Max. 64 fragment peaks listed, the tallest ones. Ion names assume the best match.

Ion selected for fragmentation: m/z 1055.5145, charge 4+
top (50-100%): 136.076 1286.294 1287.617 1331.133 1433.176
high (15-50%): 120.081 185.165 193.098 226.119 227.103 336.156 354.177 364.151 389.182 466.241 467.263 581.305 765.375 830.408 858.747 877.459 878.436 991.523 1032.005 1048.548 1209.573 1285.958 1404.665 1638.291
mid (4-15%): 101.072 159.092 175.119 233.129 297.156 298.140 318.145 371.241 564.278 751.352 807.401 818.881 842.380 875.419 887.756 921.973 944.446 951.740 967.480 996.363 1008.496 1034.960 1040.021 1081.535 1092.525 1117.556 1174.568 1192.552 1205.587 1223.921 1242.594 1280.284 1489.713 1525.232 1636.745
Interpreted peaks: 175.12 -> y1, 466.24 -> y4, 842.38 -> y8, 1636.75 -> y15, 818.88 -> y15^2, 875.42 -> y16^2, 967.48 -> y18^2, 1032.01 -> y19^2, 1081.54 -> y20^2, 1174.57 -> y22^2, 1287.62 -> y24^2, 858.75 -> y24^3, 1331.13 -> y25^2, 887.76 -> y25^3, 1404.67 -> y26^2, 1433.18 -> y27^2, 1489.71 -> y28^2, 1525.23 -> y29^2, 1638.29 -> y31^2, 1092.53 -> y31^3, 1285.96 -> y36^3, 364.15 -> b3, 830.41 -> b7, 944.45 -> b8, 336.16 -> a3, 226.12 -> int(PQ), 227.10 -> int(PE), 298.14 -> int(PEA), 318.15 -> int(GYP), 354.18 -> int(PQQ), 389.18 -> int(YPQ), 467.26 -> int(PQQL), 581.31 -> int(PQQLN), 101.07 -> Q immonium, 120.08 -> F immonium, 136.08 -> Y immonium, 1286.29 -> y36^3+i
Proposed peptide: (ac)-TGYPQQLNPEALGFSPEDAVEALISNSHQLQGGFDGYAR
Posterior probability: 90%
PTMs: acetylation on the N-terminus
Formula: C186H276N50O63
Bonds covered: 18 of 38
Species: Homo sapiens
Observed mass: 4218.029 Da

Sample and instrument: The sample originates from Homo sapiens. Sample details: strain: U2OS; material: cells; method: Q Exactive HF; fraction: F6. Fragmentation was done with HCD.